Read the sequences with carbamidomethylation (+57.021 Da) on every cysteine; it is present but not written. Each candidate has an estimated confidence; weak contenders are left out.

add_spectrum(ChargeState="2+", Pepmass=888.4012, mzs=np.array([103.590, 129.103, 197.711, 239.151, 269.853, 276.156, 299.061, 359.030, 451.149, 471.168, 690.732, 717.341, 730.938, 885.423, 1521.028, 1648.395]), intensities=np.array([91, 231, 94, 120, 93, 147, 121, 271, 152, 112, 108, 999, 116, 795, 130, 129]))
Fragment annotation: y2 276.156, y6 717.341, y8 885.423, b4-NH3 471.168
ID: QTEETNSTPAPSEQKE
Est. probability: 60%
Lower-ranked matches: none found
Observed mass: 1774.788 Da

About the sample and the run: The biological source of the sample is Danio rerio. Conditions of this sample: material: larval heads. The peptides come from proteins digested with trypsin. Spectra were acquired on Q Exactive. Fragments with a clear isotope pattern were recalculated as singly charged ions.